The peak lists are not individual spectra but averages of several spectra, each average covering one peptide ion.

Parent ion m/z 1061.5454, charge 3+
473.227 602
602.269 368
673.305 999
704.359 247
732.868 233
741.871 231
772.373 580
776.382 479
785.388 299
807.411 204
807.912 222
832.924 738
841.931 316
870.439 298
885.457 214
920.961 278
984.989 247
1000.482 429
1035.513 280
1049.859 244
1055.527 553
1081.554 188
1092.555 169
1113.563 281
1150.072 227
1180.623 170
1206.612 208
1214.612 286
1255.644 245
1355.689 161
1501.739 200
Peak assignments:
| m/z | ion |
|---|---|
| 473.227 | y4 |
| 602.269 | y5 |
| 673.305 | y6 |
| 704.359 | b14-H2O^2 |
| 732.868 | b15-H2O^2 |
| 741.871 | b15^2 |
| 772.373 | y7 |
| 776.382 | b16-H2O^2 |
| 785.388 | b16^2 |
| 807.411 | y15^2 |
| 807.912 | y15^2 isotope |
| 832.924 | b17-H2O^2 |
| 841.931 | b17^2 |
| 870.439 | b18^2 |
| 885.457 | y8 |
| 920.961 | b19^2 |
| 984.989 | b20^2 |
| 1000.482 | y9 |
| 1035.513 | b21^2 |
| 1055.527 | parent-H2O^3 |
| 1081.554 | b10 |
| 1113.563 | y10 |
| 1180.623 | b11 |
| 1214.612 | y11 |
| 1255.644 | b25^2 |
| 1355.689 | b27^2 |
Sequences that fit:
  SWDGPKPISIVGSTGSIGTQTLDIVAENPDK	99%
PTMs: none | Formula: C139H224N36O49 | Matched intensity: 90% | Residues whose order the peaks leave open: S1-I10, G12-G15, N28-K31

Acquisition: Taxonomy: Zea mays. Precursor fragmentation: CID.